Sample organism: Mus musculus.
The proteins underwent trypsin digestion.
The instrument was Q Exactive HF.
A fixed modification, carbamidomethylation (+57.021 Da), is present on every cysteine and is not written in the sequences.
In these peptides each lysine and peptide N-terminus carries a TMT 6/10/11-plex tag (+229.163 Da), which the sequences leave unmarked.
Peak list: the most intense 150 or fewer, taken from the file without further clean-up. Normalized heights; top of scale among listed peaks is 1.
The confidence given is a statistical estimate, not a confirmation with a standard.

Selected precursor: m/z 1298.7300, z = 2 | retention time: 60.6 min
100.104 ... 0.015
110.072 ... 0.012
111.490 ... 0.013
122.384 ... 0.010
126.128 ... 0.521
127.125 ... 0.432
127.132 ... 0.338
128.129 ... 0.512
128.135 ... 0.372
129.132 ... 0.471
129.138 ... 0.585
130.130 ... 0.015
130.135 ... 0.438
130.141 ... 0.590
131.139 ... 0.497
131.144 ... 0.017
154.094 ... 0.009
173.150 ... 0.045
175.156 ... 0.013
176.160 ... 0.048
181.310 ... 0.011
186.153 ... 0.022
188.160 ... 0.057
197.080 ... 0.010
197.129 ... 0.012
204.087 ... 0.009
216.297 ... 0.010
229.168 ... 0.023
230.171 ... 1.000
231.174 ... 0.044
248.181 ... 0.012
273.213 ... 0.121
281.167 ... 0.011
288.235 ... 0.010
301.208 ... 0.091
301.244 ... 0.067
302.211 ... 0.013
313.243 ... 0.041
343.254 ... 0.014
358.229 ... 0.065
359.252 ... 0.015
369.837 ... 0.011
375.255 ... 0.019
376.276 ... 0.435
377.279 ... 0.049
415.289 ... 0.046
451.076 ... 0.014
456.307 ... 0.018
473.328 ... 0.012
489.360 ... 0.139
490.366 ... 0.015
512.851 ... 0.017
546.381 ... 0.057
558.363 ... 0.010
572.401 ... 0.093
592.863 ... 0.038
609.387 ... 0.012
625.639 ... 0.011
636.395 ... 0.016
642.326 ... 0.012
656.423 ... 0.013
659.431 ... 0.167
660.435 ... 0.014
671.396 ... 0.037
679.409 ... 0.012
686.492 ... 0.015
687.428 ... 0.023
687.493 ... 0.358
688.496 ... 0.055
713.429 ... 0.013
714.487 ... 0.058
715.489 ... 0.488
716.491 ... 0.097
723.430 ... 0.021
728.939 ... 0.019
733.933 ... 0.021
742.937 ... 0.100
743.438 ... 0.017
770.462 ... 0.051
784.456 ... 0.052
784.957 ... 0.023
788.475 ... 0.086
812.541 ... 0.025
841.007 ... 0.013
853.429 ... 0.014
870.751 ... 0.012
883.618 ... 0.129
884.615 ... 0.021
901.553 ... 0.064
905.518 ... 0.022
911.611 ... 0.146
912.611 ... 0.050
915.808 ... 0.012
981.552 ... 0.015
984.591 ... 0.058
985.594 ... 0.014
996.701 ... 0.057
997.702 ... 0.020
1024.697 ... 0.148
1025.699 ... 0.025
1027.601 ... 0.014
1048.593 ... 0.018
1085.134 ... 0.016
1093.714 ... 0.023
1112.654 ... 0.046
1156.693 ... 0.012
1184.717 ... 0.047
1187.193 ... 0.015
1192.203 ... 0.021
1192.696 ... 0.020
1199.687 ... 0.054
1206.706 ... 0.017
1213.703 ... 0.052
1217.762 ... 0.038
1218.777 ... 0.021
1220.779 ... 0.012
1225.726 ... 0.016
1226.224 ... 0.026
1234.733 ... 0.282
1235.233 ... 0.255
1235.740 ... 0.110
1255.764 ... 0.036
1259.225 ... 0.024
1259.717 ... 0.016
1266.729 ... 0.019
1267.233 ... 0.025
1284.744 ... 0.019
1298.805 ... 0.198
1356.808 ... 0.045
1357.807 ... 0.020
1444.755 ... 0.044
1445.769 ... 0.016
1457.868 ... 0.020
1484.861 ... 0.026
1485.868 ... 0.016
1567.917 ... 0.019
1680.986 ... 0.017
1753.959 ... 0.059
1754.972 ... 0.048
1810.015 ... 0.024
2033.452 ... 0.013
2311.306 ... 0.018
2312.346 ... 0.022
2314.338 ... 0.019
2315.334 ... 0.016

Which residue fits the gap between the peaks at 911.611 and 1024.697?
With a residue mass of 113.084, leucine or isoleucine (L/I) matches the gap of 113.086.

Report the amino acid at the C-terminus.
Lysine, written K.

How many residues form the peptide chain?
Peptide length = 17 residues.

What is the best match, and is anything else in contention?
#1 AGKPVICATQM(+15.99)LESM(+15.99)IK	99%

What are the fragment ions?
cleaved tag	230.171
reporter ion	130.141
reporter ion	129.138
reporter ion	126.128
reporter ion	128.129
reporter ion	131.139
b3	715.489
reporter ion	129.132
reporter ion	130.135
y1	376.276
reporter ion	127.125
reporter ion	128.135
a3	687.493
reporter ion	127.132
y4-CH4SO	659.431
b6	1024.697
b5	911.611
y2	489.360
a5	883.618
a1	273.213
b10 2+	742.937
b3 M+1	716.491
y3-CH4SO	572.401
b1	301.208
y5-CH4SO	788.475
b2	358.229
y6-CH4SO	901.553
a6	996.701
a3 M+1	688.496
b5 M+1	912.611
y1 M+1	377.279
b7	1184.717
b9	1356.808
cleaved tag M+1	231.174
b8	1255.764
b10	1484.861
precursor-CH4SO 2+ M+1	1267.233
b6 M+1	1025.699
b4	812.541
y4	723.430
a5 M+1	884.615
b10-H2O 2+	733.933
b9 M+1	1357.807
a6 M+1	997.702
precursor-CH4SO 2+	1266.729
y7-CH4SO	1048.593
reporter ion	131.144
b10 2+ M+1	743.438
b12-CH4SO	1680.986
b10 M+1	1485.868
y3	636.395
y1-NH3	359.252
reporter ion	130.130
y2 M+1	490.366
y4-CH4SO M+1	660.435
b1 M+1	302.211
internal-PVICAT	642.326

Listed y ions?
y1, y2, y3 and y4.

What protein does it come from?
Pyruvate kinase PKM (Pkm, P52480), residues 320 to 336.